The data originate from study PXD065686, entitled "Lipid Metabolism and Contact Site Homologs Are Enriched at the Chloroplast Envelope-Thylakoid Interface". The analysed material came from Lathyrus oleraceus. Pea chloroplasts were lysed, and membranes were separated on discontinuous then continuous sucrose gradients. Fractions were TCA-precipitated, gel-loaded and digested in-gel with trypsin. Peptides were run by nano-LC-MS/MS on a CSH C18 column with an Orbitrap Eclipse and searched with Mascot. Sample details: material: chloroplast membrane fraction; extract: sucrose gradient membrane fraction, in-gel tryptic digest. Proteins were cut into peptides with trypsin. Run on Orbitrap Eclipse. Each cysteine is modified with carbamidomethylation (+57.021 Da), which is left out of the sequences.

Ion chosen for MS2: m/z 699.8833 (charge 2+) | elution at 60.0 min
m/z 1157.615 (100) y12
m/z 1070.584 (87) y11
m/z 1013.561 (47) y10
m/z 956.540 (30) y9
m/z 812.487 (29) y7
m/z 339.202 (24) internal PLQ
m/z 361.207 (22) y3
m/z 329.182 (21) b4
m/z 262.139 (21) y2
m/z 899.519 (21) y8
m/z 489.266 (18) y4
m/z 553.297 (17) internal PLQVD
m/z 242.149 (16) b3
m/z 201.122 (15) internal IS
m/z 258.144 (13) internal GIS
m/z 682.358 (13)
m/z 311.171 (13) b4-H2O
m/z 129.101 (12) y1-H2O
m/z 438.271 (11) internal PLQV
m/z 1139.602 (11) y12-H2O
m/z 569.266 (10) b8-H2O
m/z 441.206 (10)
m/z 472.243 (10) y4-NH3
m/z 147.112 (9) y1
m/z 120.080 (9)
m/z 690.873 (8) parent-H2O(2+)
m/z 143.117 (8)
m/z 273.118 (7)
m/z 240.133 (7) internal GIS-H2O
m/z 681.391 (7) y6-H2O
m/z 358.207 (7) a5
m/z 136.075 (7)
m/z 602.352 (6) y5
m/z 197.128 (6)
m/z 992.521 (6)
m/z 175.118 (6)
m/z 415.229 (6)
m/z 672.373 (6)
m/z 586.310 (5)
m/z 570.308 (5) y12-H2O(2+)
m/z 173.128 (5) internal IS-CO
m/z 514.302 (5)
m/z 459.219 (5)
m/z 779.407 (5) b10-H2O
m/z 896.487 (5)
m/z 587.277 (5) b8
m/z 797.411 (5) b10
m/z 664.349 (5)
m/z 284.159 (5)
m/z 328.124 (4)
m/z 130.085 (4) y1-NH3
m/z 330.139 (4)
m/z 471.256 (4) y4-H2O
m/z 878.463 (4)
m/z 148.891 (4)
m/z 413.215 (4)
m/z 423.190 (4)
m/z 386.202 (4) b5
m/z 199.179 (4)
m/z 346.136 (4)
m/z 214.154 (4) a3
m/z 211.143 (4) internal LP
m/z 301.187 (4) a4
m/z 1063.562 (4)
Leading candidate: AGISGGGSLPLQVDK [0.99]
PTMs: none; Molecular formula: C60H103N17O21; Intensity explained: 81%; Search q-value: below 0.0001; Source protein: Acyl-activating enzyme 16 (KIW84_071919, A0A9D4ZWQ7); Protein positions: 441-455; Organism: Pisum sativum; Precursor neutral mass: 1397.752 Da